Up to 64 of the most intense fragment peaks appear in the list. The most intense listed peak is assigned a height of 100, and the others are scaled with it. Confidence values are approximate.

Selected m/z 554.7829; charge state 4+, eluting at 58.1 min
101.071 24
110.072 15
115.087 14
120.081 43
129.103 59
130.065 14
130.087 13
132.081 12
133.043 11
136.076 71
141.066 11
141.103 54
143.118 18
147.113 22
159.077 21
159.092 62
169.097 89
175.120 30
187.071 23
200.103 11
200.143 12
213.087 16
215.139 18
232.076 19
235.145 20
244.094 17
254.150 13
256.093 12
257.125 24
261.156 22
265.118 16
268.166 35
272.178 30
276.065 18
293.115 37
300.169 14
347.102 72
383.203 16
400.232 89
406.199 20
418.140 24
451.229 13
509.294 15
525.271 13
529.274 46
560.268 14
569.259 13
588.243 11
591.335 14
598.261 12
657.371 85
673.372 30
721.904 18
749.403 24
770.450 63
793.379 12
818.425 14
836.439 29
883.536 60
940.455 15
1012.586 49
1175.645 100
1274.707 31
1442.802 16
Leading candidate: AC(+57.02)DALGADPAVYELLKEPQR, 0.99
Modified residues: carbamidomethylation on C2
Molecular formula: C96H154N26O32S
Calculated mass: 2215.0943 Da
Share of listed intensity explained: 66%
Backbone bonds with an ion: 15 of 19
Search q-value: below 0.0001
Order not fixed by the main ion series: A1-C2, L5-G6, A7-D8, P18-Q19
Annotation:
101.071 → immonium Q
133.043 → immonium C(cam)
136.076 → immonium Y
141.103 → int(PA-CO)
159.077 → int(DA-CO)
169.097 → int(PA)
175.120 → y(1)
187.071 → int(DA)
213.087 → int(DP)
232.076 → b(2)
244.094 → int(GAD)
265.118 → int(YE-CO)
268.166 → int(PAV)
276.065 → int(C(+57.02)D)
293.115 → int(YE)
347.102 → b(3)
383.203 → y(3)-NH3
400.232 → y(3)
406.199 → int(YEL)
418.140 → b(4)
529.274 → y(4)
560.268 → int(PAVYE)
588.243 → b(6)
657.371 → y(5)
673.372 → y(11)(2+)
721.904 → y(12)(2+)
770.450 → y(6)
883.536 → y(7)
1012.586 → y(8)
1175.645 → y(9)
1274.707 → y(10)
1442.802 → y(12)

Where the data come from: Recorded for this sample: material: cell pellet. Cleavage enzyme: trypsin. MS/MS acquired on Q Exactive.